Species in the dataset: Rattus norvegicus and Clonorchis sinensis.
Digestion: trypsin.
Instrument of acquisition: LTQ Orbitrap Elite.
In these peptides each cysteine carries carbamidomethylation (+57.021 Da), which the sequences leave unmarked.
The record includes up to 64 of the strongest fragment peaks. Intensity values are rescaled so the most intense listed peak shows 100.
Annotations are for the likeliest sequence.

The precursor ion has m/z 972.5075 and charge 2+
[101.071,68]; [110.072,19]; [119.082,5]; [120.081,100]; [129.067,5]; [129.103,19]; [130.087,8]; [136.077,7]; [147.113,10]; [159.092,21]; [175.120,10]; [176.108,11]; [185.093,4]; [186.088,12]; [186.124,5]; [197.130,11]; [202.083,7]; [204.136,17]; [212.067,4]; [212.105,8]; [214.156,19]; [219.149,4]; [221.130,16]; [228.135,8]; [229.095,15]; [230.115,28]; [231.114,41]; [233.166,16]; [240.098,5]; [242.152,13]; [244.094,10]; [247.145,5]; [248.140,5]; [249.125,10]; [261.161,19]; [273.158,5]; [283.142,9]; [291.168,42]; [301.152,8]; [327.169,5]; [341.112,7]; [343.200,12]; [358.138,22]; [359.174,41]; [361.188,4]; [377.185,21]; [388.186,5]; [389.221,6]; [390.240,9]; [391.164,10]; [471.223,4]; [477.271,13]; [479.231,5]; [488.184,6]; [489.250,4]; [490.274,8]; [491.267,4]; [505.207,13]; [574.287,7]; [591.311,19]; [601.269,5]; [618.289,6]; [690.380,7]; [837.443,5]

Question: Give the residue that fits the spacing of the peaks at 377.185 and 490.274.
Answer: The two peaks differ by 113.089; this matches leucine or isoleucine (L/I), residue mass 113.084.

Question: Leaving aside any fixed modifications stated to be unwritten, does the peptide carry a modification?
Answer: No.

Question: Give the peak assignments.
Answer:
mz,ion
101.071,imm. Q
120.081,imm. F
129.103,y1-H2O
130.087,y1-NH3
147.113,y1
186.124,y2-H2O
202.083,internal NS
204.136,y2
212.105,internal TQ-H2O
214.156,internal QL-CO
219.149,internal FV-CO
221.130,a2
228.135,internal IN
229.095,internal NN
230.115,internal TQ
231.114,b2-H2O
233.166,internal LF-CO
242.152,internal QL
244.094,internal NE
247.145,internal FV
249.125,b2
261.161,internal LF
273.158,y3-H2O
283.142,internal VNS-H2O
291.168,y3
301.152,internal VNS
343.200,internal TQL
358.138,internal NNE
359.174,b3-H2O
361.188,internal FVN
377.185,b3
388.186,internal NSVS
389.221,internal QLF
390.240,y4
391.164,internal NEF
471.223,internal INNE
477.271,y5
489.250,internal FINN
490.274,b4
505.207,internal NNEF
574.287,y6-NH3
591.311,y6
690.380,y7
837.443,y8

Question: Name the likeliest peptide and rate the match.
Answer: FTQLFINNEFVNSVSGK, 0.99

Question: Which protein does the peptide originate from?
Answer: Retinal dehydrogenase 1 (CSKR_102854, A0A8T1MQM8, Clonorchis sinensis), residues 9 to 25 (other genes whose proteins hold it: 3).

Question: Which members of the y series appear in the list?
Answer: y1, y2, y3, y4, y5, y6, y7 and y8.

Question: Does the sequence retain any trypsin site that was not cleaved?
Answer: Missed sites: 0.

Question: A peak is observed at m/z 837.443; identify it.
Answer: The ion y8 gives the peak at m/z 837.443; it corresponds to the last 8 residues (FVNSVSGK), charge 1+.